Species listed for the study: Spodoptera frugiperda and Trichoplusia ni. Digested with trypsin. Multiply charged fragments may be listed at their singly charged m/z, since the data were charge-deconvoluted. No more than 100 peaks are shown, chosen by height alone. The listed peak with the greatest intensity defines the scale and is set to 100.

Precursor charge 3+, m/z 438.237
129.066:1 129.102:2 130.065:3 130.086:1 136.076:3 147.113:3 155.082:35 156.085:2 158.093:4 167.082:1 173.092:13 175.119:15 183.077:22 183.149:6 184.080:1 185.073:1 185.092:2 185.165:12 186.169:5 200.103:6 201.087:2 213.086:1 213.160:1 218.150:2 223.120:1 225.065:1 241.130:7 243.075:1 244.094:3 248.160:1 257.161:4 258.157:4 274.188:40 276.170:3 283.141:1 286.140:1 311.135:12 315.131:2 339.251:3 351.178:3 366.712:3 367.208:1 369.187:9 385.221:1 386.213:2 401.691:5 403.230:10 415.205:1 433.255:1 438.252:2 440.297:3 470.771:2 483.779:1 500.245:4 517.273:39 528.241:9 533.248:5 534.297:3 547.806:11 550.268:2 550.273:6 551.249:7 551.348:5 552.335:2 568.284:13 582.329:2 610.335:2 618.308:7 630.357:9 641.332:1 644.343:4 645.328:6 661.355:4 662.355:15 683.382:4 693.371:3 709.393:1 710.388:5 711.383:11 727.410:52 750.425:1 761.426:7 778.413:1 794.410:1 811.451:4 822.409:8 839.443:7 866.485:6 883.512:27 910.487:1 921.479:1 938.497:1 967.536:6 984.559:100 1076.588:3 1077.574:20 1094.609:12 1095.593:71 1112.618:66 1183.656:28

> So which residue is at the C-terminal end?
R, arginine.

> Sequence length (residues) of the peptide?
Number of residues: 11.

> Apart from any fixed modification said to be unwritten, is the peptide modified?
Negative.

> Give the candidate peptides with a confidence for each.
EAQTRPINEVR
ID confidence: 0.99

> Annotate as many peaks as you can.
984.559  y8
1095.593  y9-NH3
1112.618  y9
727.410  y6
274.188  y2
517.273  y4
1183.656  y10
883.512  y7
183.077  b2-H2O
175.119  y1
173.092  a2
568.284  b5-H2O
1094.609  y9-H2O
311.135  b3-H2O
547.806  y9-H2O(2+)
403.230  y3
630.357  y5
866.485  y7-NH3
200.103  int. AQ
967.536  y8-NH3
710.388  y6-NH3
500.245  y4-NH3
258.157  int. TR
257.161  y2-NH3
158.093  y1-NH3
244.094  int. NE
386.213  int. QTR
201.087  b2
483.779  y8-H2O(2+)
385.221  y3-H2O
184.080  b2-H2O isotope
709.393  y6-H2O
433.255  y7-H2O(2+)

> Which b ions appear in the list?
b2.